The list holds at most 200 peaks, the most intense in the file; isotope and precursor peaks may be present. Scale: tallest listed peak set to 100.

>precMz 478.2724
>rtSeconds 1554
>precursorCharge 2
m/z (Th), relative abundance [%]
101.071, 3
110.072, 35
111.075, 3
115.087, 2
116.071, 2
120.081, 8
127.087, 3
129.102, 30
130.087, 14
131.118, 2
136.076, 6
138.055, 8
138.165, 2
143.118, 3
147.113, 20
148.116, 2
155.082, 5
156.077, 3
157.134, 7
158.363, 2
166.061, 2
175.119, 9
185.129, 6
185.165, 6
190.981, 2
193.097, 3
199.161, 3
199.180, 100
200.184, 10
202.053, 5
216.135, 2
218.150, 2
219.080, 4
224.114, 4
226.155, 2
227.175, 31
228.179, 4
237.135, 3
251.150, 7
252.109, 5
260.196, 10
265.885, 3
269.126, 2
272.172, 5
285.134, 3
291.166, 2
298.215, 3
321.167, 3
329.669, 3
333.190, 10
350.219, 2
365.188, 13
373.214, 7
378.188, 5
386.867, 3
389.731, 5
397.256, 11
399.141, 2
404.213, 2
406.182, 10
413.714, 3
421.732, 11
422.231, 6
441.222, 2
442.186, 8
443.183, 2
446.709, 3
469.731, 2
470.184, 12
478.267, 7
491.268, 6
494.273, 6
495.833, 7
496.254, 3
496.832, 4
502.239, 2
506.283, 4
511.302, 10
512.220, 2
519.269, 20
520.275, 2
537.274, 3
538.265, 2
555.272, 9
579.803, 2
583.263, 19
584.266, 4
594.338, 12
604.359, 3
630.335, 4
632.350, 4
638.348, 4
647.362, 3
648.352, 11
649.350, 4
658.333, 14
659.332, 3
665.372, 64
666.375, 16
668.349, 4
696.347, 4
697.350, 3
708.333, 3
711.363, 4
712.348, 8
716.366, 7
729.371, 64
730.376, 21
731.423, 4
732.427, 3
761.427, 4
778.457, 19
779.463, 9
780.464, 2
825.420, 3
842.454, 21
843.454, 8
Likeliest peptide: ILAM[Oxidation]NHLK
Confidence: near certain, 99%
PTMs: oxidation on M4
Theoretical neutral mass: 954.5321 Da
Precursor error: -1.9 ppm
Backbone bonds with an ion: 7 of 7
Species: Homo sapiens
Measured neutral mass: 954.530 Da
Residues whose order the peaks leave open: none
Matched peaks: H immonium (110.072); H immonium iso1 (111.075); y1-H2O (129.102); y1-NH3 (130.087); y1 (147.113); y1 iso1 (148.116); int(LA-CO) (157.134); int(LA) (185.129); a2 (199.180); a2 iso1 (200.184); int(AM[Oxidation]) (219.080); int(NH-CO) (224.114); b2 (227.175); b2 iso1 (228.179); int(HL) (251.150); int(NH) (252.109); y2 (260.196); b3 (298.215); y5++ (329.669); y6-CH4SO++ (333.190); y6++ (365.188); y7-CH4SO++ (389.731); y3 (397.256); int(M[Oxidation]NH) (399.141); y7++ (421.732); y7++ iso1 (422.231); int(AM[Oxidation]NH) (470.184); y4-NH3 (494.273); y4 (511.302); y5-CH4SO (594.338); b6-CH4SO (632.350); y5 (658.333); y5 iso1 (659.332); y6-CH4SO (665.372); y6-CH4SO iso1 (666.375); b6 (696.347); b6 iso1 (697.350); y6-NH3 (712.348); y6 (729.371); y6 iso1 (730.376); y7-CH4SO (778.457); y7-CH4SO iso1 (779.463); y7-CH4SO iso2 (780.464); y7-NH3 (825.420); y7 (842.454); y7 iso1 (843.454)

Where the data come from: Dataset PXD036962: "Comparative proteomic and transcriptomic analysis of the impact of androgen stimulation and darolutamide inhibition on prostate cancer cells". The sample was obtained from Homo sapiens. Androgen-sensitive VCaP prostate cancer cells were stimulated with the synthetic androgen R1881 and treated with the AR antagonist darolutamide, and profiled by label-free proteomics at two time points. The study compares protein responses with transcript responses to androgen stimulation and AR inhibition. Sample conditions: strain: VCaP; material: prostate cancer cell line. The digesting enzyme was trypsin. MS2 spectra: HCD, acquired on Q Exactive Plus.